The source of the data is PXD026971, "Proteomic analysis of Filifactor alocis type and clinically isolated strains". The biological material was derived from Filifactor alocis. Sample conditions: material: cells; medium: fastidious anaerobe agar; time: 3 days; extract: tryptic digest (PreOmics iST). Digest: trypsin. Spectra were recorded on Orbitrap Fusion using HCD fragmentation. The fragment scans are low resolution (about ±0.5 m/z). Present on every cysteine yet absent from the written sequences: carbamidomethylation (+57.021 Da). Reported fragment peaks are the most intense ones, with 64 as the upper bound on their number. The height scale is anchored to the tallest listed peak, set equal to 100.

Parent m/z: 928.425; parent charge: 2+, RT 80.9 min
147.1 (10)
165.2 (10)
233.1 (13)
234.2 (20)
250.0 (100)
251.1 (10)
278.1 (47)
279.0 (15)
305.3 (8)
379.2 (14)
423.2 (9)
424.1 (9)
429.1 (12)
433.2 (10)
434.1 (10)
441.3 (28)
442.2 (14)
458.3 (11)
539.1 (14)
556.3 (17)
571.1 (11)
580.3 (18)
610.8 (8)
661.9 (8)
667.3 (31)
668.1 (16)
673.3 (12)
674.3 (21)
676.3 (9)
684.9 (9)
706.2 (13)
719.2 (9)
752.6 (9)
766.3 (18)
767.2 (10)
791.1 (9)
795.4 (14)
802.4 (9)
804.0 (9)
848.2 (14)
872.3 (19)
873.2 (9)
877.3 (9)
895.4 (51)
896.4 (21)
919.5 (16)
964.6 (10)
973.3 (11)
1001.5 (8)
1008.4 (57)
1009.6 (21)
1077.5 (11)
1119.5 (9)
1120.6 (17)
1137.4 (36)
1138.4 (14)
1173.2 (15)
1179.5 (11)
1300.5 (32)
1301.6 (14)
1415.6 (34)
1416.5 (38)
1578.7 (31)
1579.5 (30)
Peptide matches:
- NYYDYEIEVSFQASK (99%)
Elemental formula: C85H118N18O29; Explained intensity: 68%; From protein: Copper amine oxidase-like N-terminal domain-containing protein (HMPREF0389_01489, D6GTQ0); Protein's organism: Filifactor alocis; Stretches of unproven order: N1-Y2
What each peak is: y1 (147.1), y2 (234.2), a2 (250.0), b2 (278.1), y3 (305.3), b3-H2O (423.2), y4 (433.2), b3 (441.3), b4-NH3 (539.1), b4 (556.3), y5 (580.3), y6 (667.3), b5 (719.2), y7 (766.3), y7 isotope (767.2), b6 (848.2), y8-H2O (877.3), y8 (895.4), y8 isotope (896.4), parent-H2O++ (919.5), y9 (1008.4), y9 isotope (1009.6), y10-H2O (1119.5), y10-NH3 (1120.6), y10 (1137.4), y10 isotope (1138.4), y11 (1300.5), y11 isotope (1301.6), y12 (1415.6), y12 isotope (1416.5), y13 (1578.7), y13 isotope (1579.5)